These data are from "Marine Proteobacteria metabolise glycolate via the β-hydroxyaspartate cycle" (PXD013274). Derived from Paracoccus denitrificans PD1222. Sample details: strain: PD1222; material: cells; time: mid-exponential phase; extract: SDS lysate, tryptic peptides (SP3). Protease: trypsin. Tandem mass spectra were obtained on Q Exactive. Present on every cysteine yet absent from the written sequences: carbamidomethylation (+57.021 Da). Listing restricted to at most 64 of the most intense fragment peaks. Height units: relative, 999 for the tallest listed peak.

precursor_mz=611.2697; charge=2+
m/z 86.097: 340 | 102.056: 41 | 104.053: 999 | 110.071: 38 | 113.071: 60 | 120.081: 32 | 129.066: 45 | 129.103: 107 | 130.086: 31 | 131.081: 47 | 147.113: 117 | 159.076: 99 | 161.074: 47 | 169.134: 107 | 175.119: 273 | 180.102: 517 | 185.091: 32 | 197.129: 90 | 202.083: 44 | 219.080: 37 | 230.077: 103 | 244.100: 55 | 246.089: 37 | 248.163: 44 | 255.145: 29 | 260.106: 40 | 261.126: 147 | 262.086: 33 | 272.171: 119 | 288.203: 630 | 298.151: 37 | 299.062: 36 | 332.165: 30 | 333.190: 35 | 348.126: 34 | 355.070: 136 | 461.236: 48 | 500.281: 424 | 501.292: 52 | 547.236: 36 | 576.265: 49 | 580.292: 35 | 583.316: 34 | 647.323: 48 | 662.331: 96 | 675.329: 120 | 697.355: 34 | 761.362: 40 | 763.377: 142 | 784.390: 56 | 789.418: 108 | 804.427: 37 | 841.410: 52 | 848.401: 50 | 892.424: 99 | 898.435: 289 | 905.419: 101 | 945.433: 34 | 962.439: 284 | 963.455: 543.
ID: AGMGGSNM[+15.9949]PDLR, secure
Mods: oxidation on M8; Theoretical neutral mass: 1220.5278 Da; Error: -2.4 ppm; Explained intensity: 50%; Backbone bonds with an ion: 9 of 11; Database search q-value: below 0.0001; Source protein: Peptidyl-prolyl cis-trans isomerase (Pden_1916, A1B3B6); Location: 104-115; Residues whose order the peaks leave open: A1-G2, P9-D10
Marked peaks: 104.05 -> immonium M, 288.20 -> y2, 500.28 -> y4, 86.10 -> immonium L/I, 898.44 -> y9-CH4SO, 962.44 -> y9, 175.12 -> y1, 905.42 -> y8, 848.40 -> y7, 647.32 -> y5, 129.07 -> b2, 202.08 -> internal SN, 761.36 -> y6, 260.11 -> b3, 246.09 -> internal GMG, 547.24 -> y10++, 262.09 -> internal NM[+15.9949]